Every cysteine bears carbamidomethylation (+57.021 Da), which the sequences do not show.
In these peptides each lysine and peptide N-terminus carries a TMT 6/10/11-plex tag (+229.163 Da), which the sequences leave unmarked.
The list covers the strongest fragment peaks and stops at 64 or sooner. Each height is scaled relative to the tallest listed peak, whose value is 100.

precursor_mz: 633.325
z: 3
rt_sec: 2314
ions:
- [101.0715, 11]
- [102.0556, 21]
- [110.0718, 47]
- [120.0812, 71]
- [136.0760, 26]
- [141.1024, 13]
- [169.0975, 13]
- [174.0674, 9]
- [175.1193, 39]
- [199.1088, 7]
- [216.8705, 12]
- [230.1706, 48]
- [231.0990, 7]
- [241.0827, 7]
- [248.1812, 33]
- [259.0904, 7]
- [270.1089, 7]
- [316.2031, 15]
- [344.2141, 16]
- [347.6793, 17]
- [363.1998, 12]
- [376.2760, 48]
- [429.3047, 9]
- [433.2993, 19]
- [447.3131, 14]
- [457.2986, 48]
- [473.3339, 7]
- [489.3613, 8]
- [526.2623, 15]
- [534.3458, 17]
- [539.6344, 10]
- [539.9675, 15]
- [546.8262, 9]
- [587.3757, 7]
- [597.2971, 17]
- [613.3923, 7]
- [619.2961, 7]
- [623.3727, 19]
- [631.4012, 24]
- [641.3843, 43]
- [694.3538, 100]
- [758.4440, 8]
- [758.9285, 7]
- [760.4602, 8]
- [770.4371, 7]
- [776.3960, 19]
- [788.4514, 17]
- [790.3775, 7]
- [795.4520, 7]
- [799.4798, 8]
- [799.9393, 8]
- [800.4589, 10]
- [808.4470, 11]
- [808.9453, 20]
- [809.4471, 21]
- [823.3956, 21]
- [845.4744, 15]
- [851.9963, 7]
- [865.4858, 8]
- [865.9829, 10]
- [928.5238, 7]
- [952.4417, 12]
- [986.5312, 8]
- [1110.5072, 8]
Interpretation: NLPSFGTEEPAYSTR - very strong
PTMs: only the fixed ones; Chemical formula: C81[13C]4H129N20[15N]O28; Monoisotopic mass: 1896.9420 Da; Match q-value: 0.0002; Source protein: Histone acetyltransferase KAT7 (Kat7, Q810T5); Neutral mass: 1896.953 Da; Order not shown by the fragments: P3-S4, S13-T14
Fragment annotation:
694.3538 → y6
120.0812 → imm. F
230.1706 → intact tag
457.2986 → b2
641.3843 → b4
175.1193 → y1
136.0760 → imm. Y
823.3956 → y7
102.0556 → imm. E
623.3727 → b4-H2O
597.2971 → y5
347.6793 → y6++
788.4514 → b5
344.2141 → b1
526.2623 → y4
845.4744 → b6
169.0975 → int PA
141.1024 → int PA-CO
952.4417 → y8
363.1998 → y3
429.3047 → a2
1110.5072 → y10
760.4602 → a5
770.4371 → b5-H2O
613.3923 → a4
231.0990 → int TE

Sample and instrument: The origin of the sample is Rattus norvegicus. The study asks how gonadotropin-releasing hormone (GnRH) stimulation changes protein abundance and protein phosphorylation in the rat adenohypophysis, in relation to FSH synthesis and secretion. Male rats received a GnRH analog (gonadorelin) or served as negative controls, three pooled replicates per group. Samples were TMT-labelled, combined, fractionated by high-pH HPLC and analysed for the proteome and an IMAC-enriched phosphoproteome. Conditions of this sample: material: adenohypophysis; multiplexed conditions: negative control and GnRH (gonadorelin) treated. The protease here was trypsin. Acquired on Q Exactive HF with HCD.